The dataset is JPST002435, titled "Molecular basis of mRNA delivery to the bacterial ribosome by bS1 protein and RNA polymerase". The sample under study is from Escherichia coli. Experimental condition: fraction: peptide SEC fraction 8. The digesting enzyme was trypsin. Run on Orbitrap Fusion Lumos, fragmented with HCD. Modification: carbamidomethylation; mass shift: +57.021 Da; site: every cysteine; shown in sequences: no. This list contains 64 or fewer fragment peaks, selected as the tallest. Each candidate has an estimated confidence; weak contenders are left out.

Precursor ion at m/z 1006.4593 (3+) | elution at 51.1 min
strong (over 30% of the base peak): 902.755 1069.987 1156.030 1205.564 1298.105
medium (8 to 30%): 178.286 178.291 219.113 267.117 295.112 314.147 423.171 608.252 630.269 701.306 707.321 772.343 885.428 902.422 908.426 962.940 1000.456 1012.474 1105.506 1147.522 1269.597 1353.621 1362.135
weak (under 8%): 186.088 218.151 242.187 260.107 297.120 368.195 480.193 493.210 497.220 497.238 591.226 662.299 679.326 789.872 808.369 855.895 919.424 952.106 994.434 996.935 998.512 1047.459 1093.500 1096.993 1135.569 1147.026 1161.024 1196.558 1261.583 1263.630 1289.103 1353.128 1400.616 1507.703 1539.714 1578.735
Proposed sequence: YMQGQVTADVSQMAEDQHLLAAHCDAK (99%)
Chemical formula: C125H197N37O44S3 | Mass error: +2.8 ppm | Cleavages seen: 22 of 26 | Protein: tRNA-modifying protein YgfZ (ygfZ, P0ADE8) | Residues: 40-66 | Taxon: Escherichia coli
Fragment assignments: 186.088 is internal QG, 218.151 is y2, 260.107 is internal MQ, 267.117 is a2, 295.112 is b2, 314.147 is internal QGQ, 423.171 is b3, 480.193 is b4, 493.210 is y4, 591.226 is b5-NH3, 608.252 is b5, 630.269 is y5, 679.326 is a6, 701.306 is y6, 707.321 is b6, 772.343 is y7, 789.872 is y14++, 808.369 is b7, 885.428 is y8, 908.426 is y25+++, 919.424 is y16++, 952.106 is y26+++, 962.940 is y17++, 994.434 is b9, 998.512 is y9, 1000.456 is prec-H2O+++, 1012.474 is y18++, 1069.987 is y19++, 1093.500 is b10, 1096.993 is y20-NH3++, 1105.506 is y20++, 1135.569 is y10, 1147.026 is y21-H2O++, 1147.522 is y21-NH3++, 1156.030 is y21++, 1196.558 is y22-H2O++, 1205.564 is y22++, 1263.630 is y11, 1269.597 is y23++, 1289.103 is y24-H2O++, 1298.105 is y24++, 1353.128 is y25-H2O++, 1353.621 is y25-NH3++, 1362.135 is y25++, 1400.616 is b25++, 1507.703 is y13, 1578.735 is y14